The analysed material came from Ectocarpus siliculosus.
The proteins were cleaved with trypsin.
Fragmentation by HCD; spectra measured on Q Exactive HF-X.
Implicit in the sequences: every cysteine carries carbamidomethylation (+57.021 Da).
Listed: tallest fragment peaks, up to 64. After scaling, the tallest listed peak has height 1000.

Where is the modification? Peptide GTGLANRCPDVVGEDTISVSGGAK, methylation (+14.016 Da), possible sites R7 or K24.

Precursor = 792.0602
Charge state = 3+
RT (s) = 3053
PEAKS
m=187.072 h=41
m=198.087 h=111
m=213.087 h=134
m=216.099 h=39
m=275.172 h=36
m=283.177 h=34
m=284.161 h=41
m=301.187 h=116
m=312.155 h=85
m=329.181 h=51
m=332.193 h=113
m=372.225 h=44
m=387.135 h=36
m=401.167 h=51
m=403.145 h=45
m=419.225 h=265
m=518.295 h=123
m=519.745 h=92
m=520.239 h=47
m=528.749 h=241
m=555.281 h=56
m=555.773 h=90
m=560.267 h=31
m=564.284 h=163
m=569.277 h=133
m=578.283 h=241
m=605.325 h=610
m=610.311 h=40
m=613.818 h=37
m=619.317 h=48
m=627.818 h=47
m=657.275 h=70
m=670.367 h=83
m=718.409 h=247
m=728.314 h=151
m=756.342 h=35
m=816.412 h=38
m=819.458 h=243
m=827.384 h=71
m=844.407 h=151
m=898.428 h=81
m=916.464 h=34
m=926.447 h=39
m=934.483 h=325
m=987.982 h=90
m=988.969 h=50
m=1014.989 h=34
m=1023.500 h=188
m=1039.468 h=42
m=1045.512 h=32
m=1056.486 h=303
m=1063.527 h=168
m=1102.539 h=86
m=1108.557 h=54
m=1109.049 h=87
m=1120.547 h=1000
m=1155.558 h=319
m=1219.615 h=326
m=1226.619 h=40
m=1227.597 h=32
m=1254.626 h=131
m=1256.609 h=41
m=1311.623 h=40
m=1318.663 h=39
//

The modification must be on R7, not on K24, to fit y7 at 605.325, y12 at 1120.547 and y13 at 1219.615. The modified site is R7, giving GTGLANR[Methyl]CPDVVGEDTISVSGGAK.

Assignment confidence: almost certain
Assignments: int GE at 187.072 | b3-18 at 198.087 | int PD at 213.087 | b3 at 216.099 | y3 at 275.172 | a4 at 301.187 | int PDV at 312.155 | b4 at 329.181 | y4 at 332.193 | int VGED at 401.167 | int GEDT at 403.145 | y5 at 419.225 | y6 at 518.295 | b10-18^2 at 519.745 | b10-17^2 at 520.239 | b10^2 at 528.749 | b11-18^2 at 569.277 | b11^2 at 578.283 | y7 at 605.325 | y13^2 at 610.311 | b12^2 at 627.818 | y8 at 718.409 | a8 at 816.412 | y9 at 819.458 | b8-17 at 827.384 | b8 at 844.407 | y10 at 934.483 | y19^2 at 987.982 | y20-17^2 at 1014.989 | y20^2 at 1023.500 | b10-17 at 1039.468 | y11-18 at 1045.512 | b10 at 1056.486 | y11 at 1063.527 | y12-18 at 1102.539 | y22^2 at 1108.557 | y22^2 isotope at 1109.049 | y12 at 1120.547 | b11 at 1155.558 | y13 at 1219.615 | b12 at 1254.626